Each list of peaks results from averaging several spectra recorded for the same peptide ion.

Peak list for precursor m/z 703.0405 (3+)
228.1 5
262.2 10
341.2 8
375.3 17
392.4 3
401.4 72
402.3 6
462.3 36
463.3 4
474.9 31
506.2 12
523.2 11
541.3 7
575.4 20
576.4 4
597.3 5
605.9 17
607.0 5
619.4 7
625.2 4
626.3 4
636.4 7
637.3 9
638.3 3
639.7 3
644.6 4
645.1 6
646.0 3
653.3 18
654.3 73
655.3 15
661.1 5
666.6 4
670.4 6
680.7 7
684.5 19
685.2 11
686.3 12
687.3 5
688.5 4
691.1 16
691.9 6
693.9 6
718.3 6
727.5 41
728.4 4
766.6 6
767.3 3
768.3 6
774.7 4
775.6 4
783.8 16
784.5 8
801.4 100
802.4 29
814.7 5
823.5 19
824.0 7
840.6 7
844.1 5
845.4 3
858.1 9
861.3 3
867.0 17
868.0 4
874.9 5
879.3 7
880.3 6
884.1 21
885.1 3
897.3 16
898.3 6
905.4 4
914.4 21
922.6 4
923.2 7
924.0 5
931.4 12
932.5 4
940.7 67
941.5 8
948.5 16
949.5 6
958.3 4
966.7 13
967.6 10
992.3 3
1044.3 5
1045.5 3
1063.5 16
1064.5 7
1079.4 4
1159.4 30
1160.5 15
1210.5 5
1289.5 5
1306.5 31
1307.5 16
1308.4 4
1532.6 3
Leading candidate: NILSLINEFDFPELSISR
Reliability: high
PTMs: none | Formula: C96H151N23O30 | Calculated monoisotopic mass: 2106.0997 Da | Protein: Sodium-dependent neutral amino acid transporter B(0)AT3 (Slc6a18, Q62687)
Peaks accounted for: 801.4 is y7, 654.3 is b6 or b11^2+, 401.4 is y7^2+, 940.7 is y16^2+, 727.5 is y12^2+, 462.3 is y4, 474.9 is y8^2+, 1306.5 is b11, 1159.4 is b10, 802.4 is y7 iso1, 884.1 is y15^2+, 914.4 is b16-H2O^2+, 575.4 is y5, 823.5 is b14^2+, 867.0 is b15^2+, 375.3 is y3, 605.9 is y10^2+, 783.8 is y13^2+, 1063.5 is y9, 897.3 is b8, 948.5 is y8, 1307.5 is b11 iso1, 1160.5 is b10 iso1, 931.4 is y8-NH3 or y16-H2O^2+, 686.3 is y6-H2O, 262.2 is y2, 858.1 is b15-H2O^2+, 637.3 is b6-NH3, 341.2 is b3, 840.6 is y14^2+, 541.3 is b5, 636.4 is b6-H2O, 1064.5 is y9 iso1, 949.5 is y8 iso1, 898.3 is b8 iso1, 670.4 is y11^2+, 768.3 is b7, 1210.5 is y10, 228.1 is b2, 463.3 is y4 iso1, 576.4 is y5 iso1, 1532.6 is b13, 638.3 is b6-NH3 iso1

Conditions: The sample derives from Rattus norvegicus. The peptide ions were fragmented by CID. Fragments were measured at unit resolution, so match them within 0.5 m/z.